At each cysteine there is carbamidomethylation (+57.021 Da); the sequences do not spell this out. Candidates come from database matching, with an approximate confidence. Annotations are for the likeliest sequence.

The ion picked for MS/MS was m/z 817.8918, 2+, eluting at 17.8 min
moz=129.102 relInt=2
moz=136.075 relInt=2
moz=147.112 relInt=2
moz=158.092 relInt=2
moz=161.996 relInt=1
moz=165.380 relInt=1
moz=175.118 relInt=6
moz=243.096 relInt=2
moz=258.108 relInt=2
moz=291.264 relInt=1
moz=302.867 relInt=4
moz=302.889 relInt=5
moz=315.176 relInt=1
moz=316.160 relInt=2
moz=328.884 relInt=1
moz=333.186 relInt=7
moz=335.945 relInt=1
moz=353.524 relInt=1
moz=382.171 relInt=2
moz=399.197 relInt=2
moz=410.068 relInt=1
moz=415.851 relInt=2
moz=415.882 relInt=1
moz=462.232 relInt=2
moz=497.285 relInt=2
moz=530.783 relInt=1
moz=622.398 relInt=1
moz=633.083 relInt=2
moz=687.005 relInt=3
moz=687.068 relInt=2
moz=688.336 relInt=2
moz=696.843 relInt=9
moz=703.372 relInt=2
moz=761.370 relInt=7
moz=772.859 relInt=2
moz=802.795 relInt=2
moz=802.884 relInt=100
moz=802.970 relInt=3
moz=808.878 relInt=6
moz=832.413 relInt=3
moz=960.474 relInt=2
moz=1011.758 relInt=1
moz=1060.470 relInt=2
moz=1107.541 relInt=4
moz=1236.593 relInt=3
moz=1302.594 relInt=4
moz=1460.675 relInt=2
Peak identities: 158.092 = y1-NH3; 175.118 = y1; 243.096 = b2; 315.176 = y3-H2O; 316.160 = y3-NH3; 333.186 = y3; 382.171 = b3-NH3; 399.197 = b3; 462.232 = y4; 688.336 = y11-NH3^2; 696.843 = y11^2; 703.372 = y6; 761.370 = y12^2; 808.878 = precursor-H2O^2; 832.413 = y7; 960.474 = y8; 1060.470 = b8; 1107.541 = y9; 1236.593 = y10; 1302.594 = b10; 1460.675 = b12
Peptide call: (+26)-SEREFQEQLESAR (fairly confident, 85%)
Mass error: -0.3 ppm; Explained intensity: 33%; Bonds covered: 11 of 12; From protein: Methylcrotonoyl-CoA carboxylase subunit alpha, mitochondrial (Mccc1, Q99MR8); Species: Mus musculus; Measured neutral mass: 1633.769 Da; Order taken from the database: S11-A12

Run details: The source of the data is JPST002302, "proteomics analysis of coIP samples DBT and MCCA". The sample was obtained from Mus musculus. Experimental condition: treatment: anti-MCCA antibody pull-down. Protease: trypsin. Precursors were fragmented using HCD; instrument: Q Exactive.